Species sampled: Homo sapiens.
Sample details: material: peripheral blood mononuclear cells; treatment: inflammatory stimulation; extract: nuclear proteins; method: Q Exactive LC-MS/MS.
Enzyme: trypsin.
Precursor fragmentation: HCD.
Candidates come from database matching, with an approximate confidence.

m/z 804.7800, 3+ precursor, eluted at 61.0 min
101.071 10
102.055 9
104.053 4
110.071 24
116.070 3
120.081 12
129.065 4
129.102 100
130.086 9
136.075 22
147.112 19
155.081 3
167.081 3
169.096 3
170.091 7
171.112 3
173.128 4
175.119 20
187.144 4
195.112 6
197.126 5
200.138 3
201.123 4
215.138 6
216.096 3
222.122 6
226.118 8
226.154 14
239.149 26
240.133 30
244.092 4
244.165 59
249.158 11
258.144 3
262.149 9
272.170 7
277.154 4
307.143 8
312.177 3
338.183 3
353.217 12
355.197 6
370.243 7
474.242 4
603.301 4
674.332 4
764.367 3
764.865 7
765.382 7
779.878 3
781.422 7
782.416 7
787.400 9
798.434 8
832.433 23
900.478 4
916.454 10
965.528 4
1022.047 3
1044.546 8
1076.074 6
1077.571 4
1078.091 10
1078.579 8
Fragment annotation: 147.112 [y1] | 244.165 [y2] | 603.301 [y5] | 674.332 [y6] | 787.400 [y7] | 916.454 [y8] | 1044.546 [y9] | 1022.047 [y17 2+] | 1078.579 [y18 2+] | 370.243 [b3] | 129.102 [y1-H2O] | 130.086 [y1-NH3] | 226.154 [y2-H2O] | 355.197 [y3-H2O] | 239.149 [b2-H2O] | 240.133 [b2-NH3] | 120.081 [b2-H2O 2+] | 353.217 [b3-NH3] | 1076.074 [b18-H2O 2+] | 101.071 [a1] | 102.055 [Imm-E]
Best candidate: QKLLEKIEEKQ(+0.98)KELAETEPK
Confidence in the match: 75%
Competing matches: Q(+0.98)KLLEKIEEKQKELAETEPK - 5%; QKLLEKIEEKQKELAETEPK selected as M+1 - 5%
Organism: Homo sapiens